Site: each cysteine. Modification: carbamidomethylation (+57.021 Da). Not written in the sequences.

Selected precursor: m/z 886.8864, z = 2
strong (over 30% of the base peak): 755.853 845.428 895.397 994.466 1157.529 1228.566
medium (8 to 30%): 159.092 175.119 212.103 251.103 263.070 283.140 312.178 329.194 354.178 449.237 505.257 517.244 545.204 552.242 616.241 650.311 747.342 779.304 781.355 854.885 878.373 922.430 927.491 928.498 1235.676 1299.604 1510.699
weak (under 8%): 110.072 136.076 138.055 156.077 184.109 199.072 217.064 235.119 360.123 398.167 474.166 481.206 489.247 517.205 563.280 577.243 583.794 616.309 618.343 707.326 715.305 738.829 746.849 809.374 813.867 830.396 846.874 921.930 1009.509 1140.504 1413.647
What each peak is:
| m/z | ion |
|---|---|
| 175.119 | y1 |
| 312.178 | y2 |
| 449.237 | y3 |
| 563.280 | y4 |
| 650.311 | y5 |
| 781.355 | y6 |
| 895.397 | y7 |
| 994.466 | y8 |
| 1157.529 | y9 |
| 1228.566 | y10 |
| 1299.604 | y11 |
| 1413.647 | y12 |
| 707.326 | y12(2+) |
| 1510.699 | y13 |
| 755.853 | y13(2+) |
| 263.070 | b2 |
| 360.123 | b3 |
| 474.166 | b4 |
| 545.204 | b5 |
| 616.241 | b6 |
| 779.304 | b7 |
| 878.373 | b8 |
| 1140.504 | y9-17 |
| 746.849 | y13-18(2+) |
| 747.342 | y13-17(2+) |
| 199.072 | b2-64 |
| 481.206 | b5-64 |
| 552.242 | b6-64 |
| 715.305 | b7-64 |
| 517.205 | a5 |
| 854.885 | precursor-64(2+) |
| 184.109 | internal-PN-28 |
| 212.103 | internal-PN |
| 283.140 | internal-PNA |
| 354.178 | internal-PNAA |
| 398.167 | internal-DPNA |
| 517.244 | internal-PNAAY |
| 616.309 | internal-PNAAYV |
| 110.072 | imm H |
| 136.076 | imm Y |
Best candidate: M[Oxidation]DPNAAYVNMSNHHR [high, 99%]
Formula: C72H109N25O24S2; Calculated monoisotopic mass: 1771.7519 Da; Error: +3.6 ppm; Intensity explained: 77%; Bond coverage: 13 of 14; Source protein: Corticosteroid-binding globulin (SERPINA6, P08185); Residues: 23-37; Organism: Homo sapiens; Observed mass: 1771.758 Da; Residues the ladder does not order: M1-D2

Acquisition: Sample species: Homo sapiens. Sample details: material: blood plasma. Note that fragmentation was by HCD.